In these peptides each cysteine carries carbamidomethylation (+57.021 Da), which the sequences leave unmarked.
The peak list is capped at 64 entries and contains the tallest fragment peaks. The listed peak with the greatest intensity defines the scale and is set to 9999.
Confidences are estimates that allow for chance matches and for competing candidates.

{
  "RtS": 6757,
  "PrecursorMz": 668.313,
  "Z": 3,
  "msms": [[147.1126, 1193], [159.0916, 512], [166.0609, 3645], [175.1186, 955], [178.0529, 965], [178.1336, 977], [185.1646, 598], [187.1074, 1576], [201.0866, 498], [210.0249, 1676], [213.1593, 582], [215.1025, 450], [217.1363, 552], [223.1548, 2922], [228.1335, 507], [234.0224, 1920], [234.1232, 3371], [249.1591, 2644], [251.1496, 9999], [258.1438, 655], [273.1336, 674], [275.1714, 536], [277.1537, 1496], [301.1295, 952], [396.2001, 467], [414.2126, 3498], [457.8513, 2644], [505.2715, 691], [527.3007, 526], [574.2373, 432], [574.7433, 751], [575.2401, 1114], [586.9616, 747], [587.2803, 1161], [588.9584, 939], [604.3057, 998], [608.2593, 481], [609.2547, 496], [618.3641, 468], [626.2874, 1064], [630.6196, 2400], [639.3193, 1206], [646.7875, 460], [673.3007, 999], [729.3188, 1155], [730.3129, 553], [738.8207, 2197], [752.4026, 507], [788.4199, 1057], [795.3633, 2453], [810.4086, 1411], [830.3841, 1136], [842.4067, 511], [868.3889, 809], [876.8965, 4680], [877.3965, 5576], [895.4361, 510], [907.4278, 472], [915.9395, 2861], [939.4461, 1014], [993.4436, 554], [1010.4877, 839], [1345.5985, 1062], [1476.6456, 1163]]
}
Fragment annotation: 147.1126 = y1+ +K, 275.1714 = y2+ +Q, 604.3057 = y5+ +SNQ, 788.4199 = y7+ +AL, 939.4461 = y8+ +E[Cation:Na], 1010.4877 = y9+ +A, 587.2803 = y10++ +Y, 1345.5985 = y12+ +GD, 673.3007 = y12++, 1476.6456 = y13+ +M, 738.8207 = y13++, 795.3633 = y14++ +I, 876.8965 = y15++ +Y, 630.6196 = y16+++ +H, 251.1496 = b2+ +LH, 414.2126 = b3+ +Y, 527.3007 = b4+ +I, 830.3841 = b7+ +MGD, 993.4436 = b8+ +Y, 608.2593 = b10++ +AE[Cation:Na], 258.1438 = y2-NH3+, 730.3129 = y13-NH3++, 868.3889 = y15-NH3++, 396.2001 = b3-H2O+, 223.1548 = a2+, 249.1591 = internal YI-CO, 273.1336 = internal HY-CO, 277.1537 = internal YI, 301.1295 = internal HY, 877.3965 = y15++ isotope
Proposed sequence: LHYIMGDYAEALSNQQK with a sodium ion in place of a proton (+21.982 Da); the site is not settled [0.90]

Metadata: Organisms in this study: Homo sapiens and Mus musculus. enzyme=trypsin. Measured on Q Exactive.